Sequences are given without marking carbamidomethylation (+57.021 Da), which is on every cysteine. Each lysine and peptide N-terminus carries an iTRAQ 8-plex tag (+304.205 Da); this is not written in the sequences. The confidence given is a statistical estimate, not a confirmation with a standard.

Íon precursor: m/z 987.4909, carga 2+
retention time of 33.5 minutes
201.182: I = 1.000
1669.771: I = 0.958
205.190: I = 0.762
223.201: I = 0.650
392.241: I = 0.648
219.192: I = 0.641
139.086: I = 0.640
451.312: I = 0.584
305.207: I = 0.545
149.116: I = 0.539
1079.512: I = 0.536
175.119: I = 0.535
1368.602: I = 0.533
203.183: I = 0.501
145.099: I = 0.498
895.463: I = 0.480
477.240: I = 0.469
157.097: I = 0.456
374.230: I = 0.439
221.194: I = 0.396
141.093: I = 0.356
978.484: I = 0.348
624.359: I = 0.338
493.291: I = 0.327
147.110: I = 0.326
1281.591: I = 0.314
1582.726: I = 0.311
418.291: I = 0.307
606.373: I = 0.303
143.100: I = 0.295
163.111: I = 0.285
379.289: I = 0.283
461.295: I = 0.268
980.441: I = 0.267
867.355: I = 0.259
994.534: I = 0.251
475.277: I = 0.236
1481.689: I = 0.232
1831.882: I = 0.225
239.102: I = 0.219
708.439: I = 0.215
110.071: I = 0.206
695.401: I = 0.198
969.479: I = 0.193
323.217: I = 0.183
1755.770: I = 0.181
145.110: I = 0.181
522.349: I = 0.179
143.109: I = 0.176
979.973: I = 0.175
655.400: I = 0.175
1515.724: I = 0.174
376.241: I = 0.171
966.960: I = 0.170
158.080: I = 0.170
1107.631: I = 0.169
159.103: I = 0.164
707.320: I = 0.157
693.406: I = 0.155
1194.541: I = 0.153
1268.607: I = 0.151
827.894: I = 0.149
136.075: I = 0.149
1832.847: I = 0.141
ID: STLSSDVICTESGTGR
ID confidence: confident
Close rivals: none in contention
Mods: only the fixed ones
Elemental formula: C72[13C]7H136N23[15N]O32S
Precursor mass error: -0.3 ppm
Explained intensity: 29%
Bond coverage: 11 of 15
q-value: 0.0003
Source protein: Translation initiation factor eIF2B subunit gamma (C7M84_000747, A0A3R7N909)
Protein positions: 159-174
Species: Penaeus vannamei
Order not fixed by the main ion series: T10-E11, S12-G15
Peak assignments: y1 at 175.119 | b1 at 392.241 | b2-H2O at 475.277 | y5 at 477.240 | b2 at 493.291 | b3 at 606.373 | b4 at 693.406 | y7 at 707.320 | y8 at 867.355 | b6 at 895.463 | parent-H2O++ at 978.484 | y9 at 980.441 | b7 at 994.534 | y10 at 1079.512 | b8 at 1107.631 | y11 at 1194.541 | y13 at 1368.602 | y14 at 1481.689 | y15 at 1582.726

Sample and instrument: The sample derives from Penaeus vannamei. Proteolysis was carried out with trypsin. Mass spectrometer used: Q Exactive HF.